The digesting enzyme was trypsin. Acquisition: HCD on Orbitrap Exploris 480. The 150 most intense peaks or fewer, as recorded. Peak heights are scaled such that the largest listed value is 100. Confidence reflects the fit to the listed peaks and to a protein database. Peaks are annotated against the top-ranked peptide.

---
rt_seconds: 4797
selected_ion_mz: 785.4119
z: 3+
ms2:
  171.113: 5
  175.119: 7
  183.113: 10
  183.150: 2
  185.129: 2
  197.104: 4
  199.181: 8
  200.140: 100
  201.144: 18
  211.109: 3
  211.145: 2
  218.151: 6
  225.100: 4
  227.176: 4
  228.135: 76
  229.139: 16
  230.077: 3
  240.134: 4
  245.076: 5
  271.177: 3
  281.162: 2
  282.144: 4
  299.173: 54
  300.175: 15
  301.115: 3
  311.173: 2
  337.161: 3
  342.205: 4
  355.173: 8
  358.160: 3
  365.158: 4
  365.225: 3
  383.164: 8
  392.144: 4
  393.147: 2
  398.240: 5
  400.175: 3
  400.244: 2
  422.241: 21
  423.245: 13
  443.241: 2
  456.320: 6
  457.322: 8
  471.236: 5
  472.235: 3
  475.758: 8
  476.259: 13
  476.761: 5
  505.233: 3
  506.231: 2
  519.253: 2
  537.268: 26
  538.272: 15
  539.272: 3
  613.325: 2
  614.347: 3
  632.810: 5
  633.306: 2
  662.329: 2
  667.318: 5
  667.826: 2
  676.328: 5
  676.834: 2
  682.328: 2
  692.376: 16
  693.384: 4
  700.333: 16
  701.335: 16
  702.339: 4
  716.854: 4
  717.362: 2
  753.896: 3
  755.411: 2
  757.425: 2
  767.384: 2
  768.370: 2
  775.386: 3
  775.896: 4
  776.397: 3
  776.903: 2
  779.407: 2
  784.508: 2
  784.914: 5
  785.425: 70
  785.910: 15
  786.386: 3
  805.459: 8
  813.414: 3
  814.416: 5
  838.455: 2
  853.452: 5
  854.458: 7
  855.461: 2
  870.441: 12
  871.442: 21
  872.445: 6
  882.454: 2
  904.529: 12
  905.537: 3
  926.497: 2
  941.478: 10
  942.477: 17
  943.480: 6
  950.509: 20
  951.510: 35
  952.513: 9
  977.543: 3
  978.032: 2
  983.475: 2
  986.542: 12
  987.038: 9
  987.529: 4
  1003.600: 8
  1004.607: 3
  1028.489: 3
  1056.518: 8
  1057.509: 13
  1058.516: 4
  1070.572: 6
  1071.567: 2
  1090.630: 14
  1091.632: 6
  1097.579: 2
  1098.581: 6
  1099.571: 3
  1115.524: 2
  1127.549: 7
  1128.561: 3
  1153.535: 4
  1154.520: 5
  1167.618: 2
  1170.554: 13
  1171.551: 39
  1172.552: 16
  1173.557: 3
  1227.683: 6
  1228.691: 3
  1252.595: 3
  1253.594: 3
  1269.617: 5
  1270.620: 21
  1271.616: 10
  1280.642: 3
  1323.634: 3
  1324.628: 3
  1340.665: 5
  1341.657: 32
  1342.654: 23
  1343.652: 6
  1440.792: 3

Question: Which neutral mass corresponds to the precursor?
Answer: 2353.214 Da, the result of (m/z minus 1.00728) times 3.

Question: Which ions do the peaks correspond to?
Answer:
175.119: y1
355.173: a4
365.158: b4-H2O
383.164: b4
614.347: y11²⁺
632.810: b13²⁺
633.306: b13²⁺+i
662.329: b7-H2O
667.318: b14-H2O²⁺
676.328: b14²⁺
676.834: b14²⁺+i
692.376: y6
693.384: y6+i
716.854: b15-H2O²⁺
717.362: b15-H2O²⁺+i
775.386: b16²⁺
779.407: precursor-H2O³⁺
805.459: y7
871.442: b18-H2O²⁺
904.529: y8
905.537: y8+i
977.543: y19-H2O²⁺
978.032: y19-NH3²⁺
986.542: y19²⁺
987.038: y19²⁺+i
1003.600: y9
1004.607: y9+i
1028.489: b11
1090.630: y10
1091.632: y10+i
1098.581: y21²⁺
1127.549: b12
1128.561: b12+i
1227.683: y11
1228.691: y11+i
1440.792: y14

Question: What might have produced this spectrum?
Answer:
1) SASHPTVYAGGVHSVVIPSLYGR [99%]

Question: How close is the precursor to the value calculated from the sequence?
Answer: The computed m/z is 785.4132; the error is therefore -1.7 ppm.

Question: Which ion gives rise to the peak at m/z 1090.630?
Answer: Identity of m/z 1090.630: y10 - the last 10 residues (SVVIPSLYGR), charge 1+.